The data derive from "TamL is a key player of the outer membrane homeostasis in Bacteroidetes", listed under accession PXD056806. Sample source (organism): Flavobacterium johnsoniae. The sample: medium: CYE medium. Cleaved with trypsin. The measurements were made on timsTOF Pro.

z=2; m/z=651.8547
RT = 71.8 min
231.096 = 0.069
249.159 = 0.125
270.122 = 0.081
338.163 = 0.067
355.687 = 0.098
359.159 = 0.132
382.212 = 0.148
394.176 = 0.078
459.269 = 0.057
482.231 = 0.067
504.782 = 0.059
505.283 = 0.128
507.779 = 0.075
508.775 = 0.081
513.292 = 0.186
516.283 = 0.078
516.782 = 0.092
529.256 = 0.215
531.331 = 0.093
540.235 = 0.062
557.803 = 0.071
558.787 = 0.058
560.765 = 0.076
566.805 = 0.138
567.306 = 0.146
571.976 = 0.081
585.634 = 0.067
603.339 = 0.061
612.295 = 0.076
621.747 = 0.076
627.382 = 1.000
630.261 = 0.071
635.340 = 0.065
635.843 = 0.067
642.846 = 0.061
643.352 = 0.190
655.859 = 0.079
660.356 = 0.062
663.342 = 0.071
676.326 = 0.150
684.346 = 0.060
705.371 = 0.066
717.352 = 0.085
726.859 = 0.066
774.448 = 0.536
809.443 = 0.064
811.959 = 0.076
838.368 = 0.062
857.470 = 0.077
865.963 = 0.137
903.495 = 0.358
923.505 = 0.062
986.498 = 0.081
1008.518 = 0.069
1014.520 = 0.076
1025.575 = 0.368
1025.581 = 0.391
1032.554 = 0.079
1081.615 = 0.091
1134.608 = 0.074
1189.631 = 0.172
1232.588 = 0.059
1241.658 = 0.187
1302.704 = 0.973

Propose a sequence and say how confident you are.
LGTQEFPEILR 0.99

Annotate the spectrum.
{"int TQE": 359.159, "b4-H2O": 382.212, "y8 2+": 516.283, "y8 2+ isotope": 516.782, "b5": 529.256, "y9-H2O 2+": 557.803, "y9 2+": 566.805, "y9 2+ isotope": 567.306, "y5": 627.382, "p-H2O 2+": 642.846, "p-NH3 2+": 643.352, "b6": 676.326, "y6": 774.448, "y7": 903.495, "y8-NH3": 1014.520, "y10": 1189.631, "p": 1302.704}